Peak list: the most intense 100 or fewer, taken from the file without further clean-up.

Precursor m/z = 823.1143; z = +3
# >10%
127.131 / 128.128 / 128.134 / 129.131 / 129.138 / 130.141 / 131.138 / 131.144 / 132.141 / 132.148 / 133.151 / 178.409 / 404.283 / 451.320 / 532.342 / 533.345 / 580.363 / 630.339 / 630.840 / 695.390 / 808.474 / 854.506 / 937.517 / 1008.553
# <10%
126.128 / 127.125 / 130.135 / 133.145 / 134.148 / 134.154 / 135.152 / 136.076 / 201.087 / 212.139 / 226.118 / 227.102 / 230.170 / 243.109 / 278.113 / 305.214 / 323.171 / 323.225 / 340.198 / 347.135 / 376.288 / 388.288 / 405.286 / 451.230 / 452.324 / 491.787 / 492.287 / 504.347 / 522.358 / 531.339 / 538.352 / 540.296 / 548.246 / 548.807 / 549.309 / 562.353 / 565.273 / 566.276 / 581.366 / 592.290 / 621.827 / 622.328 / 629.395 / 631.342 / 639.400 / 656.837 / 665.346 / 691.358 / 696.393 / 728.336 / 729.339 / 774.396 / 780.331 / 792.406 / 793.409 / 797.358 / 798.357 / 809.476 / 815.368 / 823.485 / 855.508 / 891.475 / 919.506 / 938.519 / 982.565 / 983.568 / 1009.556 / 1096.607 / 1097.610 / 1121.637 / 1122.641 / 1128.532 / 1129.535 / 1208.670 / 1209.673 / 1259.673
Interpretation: [TMTpro]-VQPPQQNYSLAELDEK[TMTpro], almost certain
Modifications: a TMTpro tag on the N-terminus and a TMTpro tag on K16
Formula: C97[13C]14H177N23[15N]4O35
Monoisotopic mass: 2466.3251 Da
Bonds covered: 14 of 15
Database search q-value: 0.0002
Protein match: MAP3K12-binding inhibitory protein 1 (MBIP, Q9NS73)
Organism: Homo sapiens
Ions assigned:
  126.128 reporter ion
  127.125 reporter ion
  127.131 reporter ion
  128.128 reporter ion
  128.134 reporter ion
  129.131 reporter ion
  129.138 reporter ion
  130.135 reporter ion
  130.141 reporter ion
  131.138 reporter ion
  131.144 reporter ion
  132.141 reporter ion
  132.148 reporter ion
  133.145 reporter ion
  133.151 reporter ion
  134.148 reporter ion
  134.154 reporter ion
  135.152 reporter ion
  136.076 imm(Y)
  201.087 int AE
  226.118 int QP
  243.109 int QN
  278.113 int NY
  305.214 tag ion
  323.171 int QPP
  376.288 a1
  404.283 b1
  405.286 b1 isotope
  451.230 int QPPQ
  451.320 y1
  452.324 y1 isotope
  504.347 a2
  532.342 b2
  533.345 b2 isotope
  562.353 y2-H2O
  565.273 int PPQQN
  566.276 int PPQQN isotope
  580.363 y2
  581.366 y2 isotope
  629.395 b3
  695.390 y3
  696.393 y3 isotope
  728.336 int PPQQNY
  729.339 int PPQQNY isotope
  808.474 y4
  809.476 y4 isotope
  854.506 b5
  855.508 b5 isotope
  919.506 y5-H2O
  937.517 y5
  938.519 y5 isotope
  982.565 b6
  983.568 b6 isotope
  1008.553 y6
  1009.556 y6 isotope
  1096.607 b7
  1097.610 b7 isotope
  1121.637 y7
  1122.641 y7 isotope
  1208.670 y8
  1209.673 y8 isotope
  1259.673 b8

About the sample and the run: Organism: Homo sapiens. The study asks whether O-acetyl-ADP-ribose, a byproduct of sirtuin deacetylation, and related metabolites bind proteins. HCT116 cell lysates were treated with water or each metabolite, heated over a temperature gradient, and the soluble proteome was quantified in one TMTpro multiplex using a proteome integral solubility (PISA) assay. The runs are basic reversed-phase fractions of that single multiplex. Sample conditions: strain: HCT116; material: cell lysate; extract: soluble fraction after 48-58 °C heat gradient; multiplexed treatments: water control, O-acetyl-ADP-ribose, ADP-ribose, nicotinamide, NAD, AMP (1 mM each). Enzyme: trypsin. Recorded with HCD fragmentation (instrument: Orbitrap Fusion Lumos).